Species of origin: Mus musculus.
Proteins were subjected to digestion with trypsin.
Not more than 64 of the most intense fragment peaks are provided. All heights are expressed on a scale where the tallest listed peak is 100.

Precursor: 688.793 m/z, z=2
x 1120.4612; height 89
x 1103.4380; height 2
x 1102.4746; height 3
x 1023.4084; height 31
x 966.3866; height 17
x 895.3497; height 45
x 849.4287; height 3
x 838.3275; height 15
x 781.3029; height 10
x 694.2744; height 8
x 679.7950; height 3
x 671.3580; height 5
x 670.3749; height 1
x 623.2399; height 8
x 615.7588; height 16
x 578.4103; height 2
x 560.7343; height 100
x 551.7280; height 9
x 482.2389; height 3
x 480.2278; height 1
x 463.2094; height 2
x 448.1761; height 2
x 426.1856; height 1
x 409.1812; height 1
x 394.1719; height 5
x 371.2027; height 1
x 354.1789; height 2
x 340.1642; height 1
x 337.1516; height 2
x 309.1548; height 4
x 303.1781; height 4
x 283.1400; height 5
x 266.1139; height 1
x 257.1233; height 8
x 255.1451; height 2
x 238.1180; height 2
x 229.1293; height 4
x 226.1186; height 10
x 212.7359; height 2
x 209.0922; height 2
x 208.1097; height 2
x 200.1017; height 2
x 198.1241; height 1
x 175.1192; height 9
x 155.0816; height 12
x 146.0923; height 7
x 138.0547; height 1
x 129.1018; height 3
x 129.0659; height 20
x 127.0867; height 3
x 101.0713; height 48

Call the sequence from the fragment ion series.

Precursor m/z 688.793 at 2+ works out to 1375.571 Da neutral mass.

y series read C-terminus first; origin at water plus a proton (19.018):
y1 175.1192: +156.1014 = R
y? 303.1781: +128.0589 = a gap that could be Q, or A + G
y? 463.2094: +160.0313 = C(+57.02)
y? 623.2399: +160.0305 = C(+57.02)
y? 694.2744: +71.0345 = A
y? 781.3029: +87.0285 = S
y? 838.3275: +57.0246 = G
y? 895.3497: +57.0222 = G
y? 966.3866: +71.0369 = A
y? 1023.4084: +57.0218 = G
y? 1120.4612: +97.0528 = P
From the end of the y ladder to the whole peptide (MH+): 256.12 = maybe Q + Q

Stepping through the b ions from the N-terminus, beginning from a proton (1.007):
b? 129.0659: +128.0586 = a gap that could be Q, or A + G
b? 257.1233: +128.0574 = Q
b? 354.1789: +97.0556 = P
b? 482.2389: +128.0600 = a gap that could be Q, or A + G

That gives <gap 128.0586>QPGAGGSAC[+57.0215]C[+57.0215]<gap 128.0589>R; these steps do not settle the rest.

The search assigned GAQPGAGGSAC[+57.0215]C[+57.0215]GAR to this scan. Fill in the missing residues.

128.0586 = GA (calculated 128.059)
128.0589 = GA (calculated 128.059)
Whole peptide: calculated 1375.572 Da, measured 1375.571.

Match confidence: firm, 99%
Matched peaks:
m/z 175.1192: y1
m/z 303.1781: y3
m/z 463.2094: y4
m/z 623.2399: y5
m/z 694.2744: y6
m/z 781.3029: y7
m/z 838.3275: y8
m/z 895.3497: y9
m/z 448.1761: y9++
m/z 966.3866: y10
m/z 1023.4084: y11
m/z 1120.4612: y12
m/z 560.7343: y12++
m/z 129.0659: b2
m/z 257.1233: b3
m/z 354.1789: b4
m/z 482.2389: b6
m/z 1103.4380: y12-NH3
m/z 551.7280: y12-H2O++
m/z 615.7588: y13-H2O++
m/z 337.1516: b4-NH3
m/z 394.1719: b5-NH3
m/z 101.0713: a2
m/z 229.1293: a3
m/z 679.7950: p-H2O++
m/z 127.0867: PG-CO internal
m/z 155.0816: PG internal
m/z 198.1241: QP-CO internal
m/z 200.1017: AQ internal
m/z 226.1186: QP internal
m/z 283.1400: QPG internal
m/z 340.1642: PGAGG internal